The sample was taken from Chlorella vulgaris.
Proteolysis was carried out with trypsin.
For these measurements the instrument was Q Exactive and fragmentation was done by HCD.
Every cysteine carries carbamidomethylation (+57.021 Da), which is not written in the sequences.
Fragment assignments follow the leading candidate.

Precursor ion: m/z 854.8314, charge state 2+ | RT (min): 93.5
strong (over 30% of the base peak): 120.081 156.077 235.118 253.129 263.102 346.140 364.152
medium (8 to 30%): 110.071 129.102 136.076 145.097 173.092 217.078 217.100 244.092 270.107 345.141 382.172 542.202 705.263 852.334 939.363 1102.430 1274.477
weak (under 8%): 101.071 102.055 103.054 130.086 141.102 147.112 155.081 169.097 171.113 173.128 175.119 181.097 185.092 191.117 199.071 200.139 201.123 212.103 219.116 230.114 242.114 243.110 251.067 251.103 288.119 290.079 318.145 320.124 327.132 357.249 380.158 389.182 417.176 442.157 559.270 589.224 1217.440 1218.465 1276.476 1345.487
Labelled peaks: [(156.077, "y1 +H"), (253.129, "y2 +P"), (382.172, "y3 +E"), (542.202, "y4 +C"), (705.263, "y5 +Y"), (852.334, "y6 +F"), (939.363, "y7 +S"), (1102.430, "y8 +Y"), (1274.477, "y10 +GD"), (263.102, "b2 +FD"), (364.152, "b3 +T"), (235.118, "y2-H2O"), (346.140, "b3-H2O"), (417.176, "b4-H2O"), (589.224, "b6-H2O"), (145.097, "int. TA-CO"), (155.081, "int. TA-H2O"), (173.092, "int. TA"), (212.103, "int. TAG-H2O"), (230.114, "int. TAG"), (244.092, "int. AGD"), (251.103, "int. YS"), (270.107, "int. DTA-H2O"), (288.119, "int. DTA"), (290.079, "int. CE"), (345.141, "int. DTAG"), (102.055, "immonium E"), (110.071, "immonium H"), (120.081, "immonium F"), (136.076, "immonium Y")]
Putative peptide: FDTAGDYSFYCEPH
Assignment confidence: high, 99%
Formula: C77H97N17O26S | Calculated monoisotopic mass: 1707.6511 Da | Share of listed intensity explained: 81% | Bond coverage: 11 of 13 | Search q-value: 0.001 | Source protein: Plastocyanin (D9Q98_004717, A0A9D4YXS7) | Residues: 122-135 | Taxon: Chlorella vulgaris | Neutral mass: 1707.648 Da | Cleavage: one end was not made by the enzyme | Residues whose order the peaks leave open: F1-D2, G5-D6